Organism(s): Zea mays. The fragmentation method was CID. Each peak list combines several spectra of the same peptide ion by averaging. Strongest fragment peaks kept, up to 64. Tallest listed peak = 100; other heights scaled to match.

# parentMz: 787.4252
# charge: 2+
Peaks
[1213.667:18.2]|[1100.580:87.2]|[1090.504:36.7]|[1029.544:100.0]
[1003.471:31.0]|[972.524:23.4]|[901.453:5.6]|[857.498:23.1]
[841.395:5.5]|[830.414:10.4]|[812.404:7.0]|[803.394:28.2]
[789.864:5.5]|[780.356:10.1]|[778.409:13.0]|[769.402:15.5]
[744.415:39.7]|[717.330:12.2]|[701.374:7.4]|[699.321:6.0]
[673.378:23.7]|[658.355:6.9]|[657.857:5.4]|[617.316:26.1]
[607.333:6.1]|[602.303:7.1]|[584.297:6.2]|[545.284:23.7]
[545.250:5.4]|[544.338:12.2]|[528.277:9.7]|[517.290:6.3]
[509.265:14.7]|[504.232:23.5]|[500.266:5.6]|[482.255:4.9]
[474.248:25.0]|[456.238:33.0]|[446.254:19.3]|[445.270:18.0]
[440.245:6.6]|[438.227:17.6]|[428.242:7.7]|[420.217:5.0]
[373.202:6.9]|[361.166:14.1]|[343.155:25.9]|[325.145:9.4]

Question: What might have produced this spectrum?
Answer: ATSTLAGDLAEVNAIK - near certain, 99%

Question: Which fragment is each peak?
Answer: y4 445.270, y5 544.338, y6 673.378, y7 744.415, y8 857.498, y9 972.524, y10 1029.544, y11 1100.580, y12 1213.667, y12^2+ 607.333, y13^2+ 657.857, y14^2+ 701.374, b4 361.166, b5 474.248, b6 545.284, b7 602.303, b8 717.330, b9 830.414, b10 901.453, y4-17 428.242, b4-18 343.155, b5-18 456.238, b7-18 584.297, b8-18 699.321, b9-18 812.404, a5 446.254, a6 517.290, parent-18^2+ 778.409, internal STLA 373.202, y13^2+ M+1 658.355

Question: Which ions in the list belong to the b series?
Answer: b4, b5, b6, b7, b8, b9 and b10.

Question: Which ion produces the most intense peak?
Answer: m/z 1029.544 is y10: the last 10 residues (GDLAEVNAIK), charge 1+.

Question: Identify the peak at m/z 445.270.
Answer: The signal at m/z 445.270 is annotated y4: the last 4 residues (NAIK), charge 1+.